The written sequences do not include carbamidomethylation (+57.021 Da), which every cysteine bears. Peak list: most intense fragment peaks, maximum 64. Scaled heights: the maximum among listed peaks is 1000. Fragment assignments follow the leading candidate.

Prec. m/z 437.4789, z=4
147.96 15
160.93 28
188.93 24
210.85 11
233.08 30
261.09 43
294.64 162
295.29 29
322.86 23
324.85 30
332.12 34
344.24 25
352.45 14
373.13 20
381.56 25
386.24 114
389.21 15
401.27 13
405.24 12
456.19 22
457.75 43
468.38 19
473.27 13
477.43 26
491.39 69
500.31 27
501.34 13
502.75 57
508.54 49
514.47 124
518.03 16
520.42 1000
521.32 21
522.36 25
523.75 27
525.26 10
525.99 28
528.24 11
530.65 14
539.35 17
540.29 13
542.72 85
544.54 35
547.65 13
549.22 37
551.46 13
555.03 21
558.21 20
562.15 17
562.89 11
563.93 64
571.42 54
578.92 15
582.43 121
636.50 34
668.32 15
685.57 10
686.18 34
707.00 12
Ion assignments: 520.42 is y14^3 | 294.64 is y5^2 | 386.24 is y10^3 | 636.50 is y11^2 | 500.31 is y4-17 | 522.36 is y9^2
Peptide matches:
  GMSTVDLPKDDAKLKE | 99%
Chemical formula: C74H127N19O27S
Mass error: -0.3 ppm
Backbone bonds with an ion: 5 of 15
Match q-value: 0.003
Precursor neutral mass: 1745.886 Da
Residues the ladder does not order: G1-M2, S3-V5, P8-D11, A12-E16

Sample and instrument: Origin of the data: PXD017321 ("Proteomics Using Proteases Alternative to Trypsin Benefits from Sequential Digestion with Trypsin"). Species sampled: Schizosaccharomyces pombe OY26. Experimental condition: strain: oy26; material: whole cell lysate; extract: in-gel digest with GluC. Digestion was done with Glu-C. Acquired on LTQ Orbitrap Elite with CID. Fragment m/z values are accurate only to about 0.5.